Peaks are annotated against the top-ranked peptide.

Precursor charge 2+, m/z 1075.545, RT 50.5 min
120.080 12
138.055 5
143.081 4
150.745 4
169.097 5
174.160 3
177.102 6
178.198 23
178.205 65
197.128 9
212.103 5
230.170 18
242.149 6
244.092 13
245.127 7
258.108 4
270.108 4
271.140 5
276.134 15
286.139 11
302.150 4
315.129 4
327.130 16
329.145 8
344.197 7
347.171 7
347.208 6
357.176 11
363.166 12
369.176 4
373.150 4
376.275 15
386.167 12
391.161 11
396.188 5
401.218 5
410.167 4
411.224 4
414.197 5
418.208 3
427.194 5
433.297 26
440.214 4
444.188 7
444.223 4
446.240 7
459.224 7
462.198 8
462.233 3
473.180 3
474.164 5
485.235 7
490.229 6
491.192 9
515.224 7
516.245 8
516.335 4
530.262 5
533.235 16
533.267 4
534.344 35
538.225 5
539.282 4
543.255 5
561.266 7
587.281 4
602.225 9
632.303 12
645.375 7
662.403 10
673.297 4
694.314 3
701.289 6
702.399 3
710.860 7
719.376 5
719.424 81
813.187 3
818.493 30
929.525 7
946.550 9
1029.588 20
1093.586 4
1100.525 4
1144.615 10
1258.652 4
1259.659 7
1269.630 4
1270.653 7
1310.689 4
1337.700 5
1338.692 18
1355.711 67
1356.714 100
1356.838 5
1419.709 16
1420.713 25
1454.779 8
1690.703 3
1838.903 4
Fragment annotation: y1 +K(tmt) at 376.275, y2 +G at 433.297, y3 +T at 534.344, y4 +Q at 662.403, y5 +G at 719.424, y6 +V at 818.493, y7 +Q at 946.550, y8 +M(ox) at 1093.586, y11 +PND at 1419.709, b2 +AA at 143.081, b3 +V at 242.149, b4 +D at 357.176, b6 +AG at 485.235, b7 +F at 632.303, y3-H2O at 516.335, y4-NH3 at 645.375, y5-NH3 at 702.399, y7-NH3 at 929.525, y8-CH4SO at 1029.588, y9-CH4SO at 1144.615, y10-CH4SO at 1258.652, y11-CH4SO at 1355.711, y12-CH4SO at 1454.779, internal DAG at 244.092, internal AGF at 276.134, internal AVD at 286.139, internal PND at 327.130, internal FVP at 344.197, internal DAGF at 391.161, internal GFVP at 401.218, internal PNDM(ox) at 474.164, internal PNDM(ox)Q at 602.225, internal PNDM(ox)QV at 701.289, imm F at 120.080, whole tag at 230.170, y11-CH4SO M+1 at 1356.714, y11 M+1 at 1420.713
Interpretation: AAVDAGFVPNDM(ox)QVGQTGK(tmt) (probable); or AAVDGAFVPNDM(ox)QVGQTGK(tmt) (unlikely)
Formula: C89[13C]4H149N24[15N]O31S
Bond coverage: 14 of 18
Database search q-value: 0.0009
From protein: Electron transfer flavoprotein subunit alpha, mitochondrial (Etfa, Q99LC5)
Protein's organism: Mus musculus
Neutral mass: 2149.075 Da

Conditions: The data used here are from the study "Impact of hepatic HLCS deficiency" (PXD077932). Sampled organism(s): Mus musculus. Recorded for this sample: run type: fraction series; material: liver; genotype: Hlcs floxed; time: 24 h fasted; tmt mix: eGFP-injected control and iCre-injected Hlcs liver knockout; fraction: 19. Enzyme used for proteolysis: trypsin. Instrument: Orbitrap Fusion Lumos, HCD.